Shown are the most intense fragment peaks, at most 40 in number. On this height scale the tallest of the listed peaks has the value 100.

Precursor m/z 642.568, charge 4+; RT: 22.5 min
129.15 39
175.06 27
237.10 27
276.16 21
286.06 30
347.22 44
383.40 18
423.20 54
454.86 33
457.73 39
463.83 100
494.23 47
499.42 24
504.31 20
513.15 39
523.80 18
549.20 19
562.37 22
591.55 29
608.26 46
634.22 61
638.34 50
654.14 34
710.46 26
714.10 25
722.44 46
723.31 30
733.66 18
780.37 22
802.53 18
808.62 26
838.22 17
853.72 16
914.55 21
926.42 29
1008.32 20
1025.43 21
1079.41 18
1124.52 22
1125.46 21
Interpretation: ERHPGSFDVVHVKDANGNNFATR
Estimated probability: 0.99
Modified residues: none | Formula: C110H167N37O35 | Calculated monoisotopic mass: 2566.2425 Da | Cleavages seen: 13 of 22 | Order not shown by the fragments: E1-R2, P4-D8, H11-K13, N16-N18
Annotated peaks: [(175.06, "y1"), (276.16, "y2"), (286.06, "b2"), (347.22, "y3"), (423.20, "b3"), (463.83, "b8++"), (494.23, "y4"), (513.15, "b9++"), (608.26, "y5"), (638.34, "precursor-H2O++++"), (654.14, "y12++ or b18+++"), (722.44, "y13++ or y6"), (802.53, "b14++"), (838.22, "b15++"), (914.55, "b17-H2O++"), (926.42, "b8"), (1025.43, "b9"), (1079.41, "y10"), (1124.52, "b10")]

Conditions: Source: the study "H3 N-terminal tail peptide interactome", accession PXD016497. The sample was obtained from Xenopus laevis. Sample conditions: material: egg extract; extract: biotinylated H3.3 N-terminal tail peptide pull-down, streptavidin beads. Proteins were cut into peptides with trypsin. Spectra were recorded on Orbitrap Fusion using HCD fragmentation. Low-resolution MS/MS; allow 0.5 m/z on fragment masses.